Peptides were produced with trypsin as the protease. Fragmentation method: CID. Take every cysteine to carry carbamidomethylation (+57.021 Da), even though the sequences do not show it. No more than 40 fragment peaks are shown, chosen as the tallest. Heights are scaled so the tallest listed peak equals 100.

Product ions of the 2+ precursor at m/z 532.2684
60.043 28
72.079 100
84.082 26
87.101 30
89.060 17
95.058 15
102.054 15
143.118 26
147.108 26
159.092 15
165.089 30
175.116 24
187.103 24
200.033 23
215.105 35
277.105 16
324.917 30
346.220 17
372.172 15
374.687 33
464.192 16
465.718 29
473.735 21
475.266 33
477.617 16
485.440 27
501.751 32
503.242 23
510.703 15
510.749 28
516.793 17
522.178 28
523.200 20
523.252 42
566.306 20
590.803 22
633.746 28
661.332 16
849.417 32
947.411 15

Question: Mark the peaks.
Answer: 175.116 [y1], 346.220 [y2], 475.266 [y3], 661.332 [y4], 374.687 [y5²⁺], 849.417 [y6], 215.105 [b2], 947.411 [y7-NH3], 523.252 [precursor-H2O²⁺], 60.043 [imm(S)], 72.079 [imm(V)], 102.054 [imm(E)], 159.092 [imm(W)]

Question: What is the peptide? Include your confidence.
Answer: VDTSWEK[+43.0058]R - 0.90

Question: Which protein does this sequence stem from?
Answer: Uncharacterized protein (HFX_0892, I3R303), residues 199 to 206.

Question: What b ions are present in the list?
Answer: b2.

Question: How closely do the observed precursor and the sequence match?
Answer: Using the theoretical m/z of 532.2620, one obtains an error of +12.0 ppm.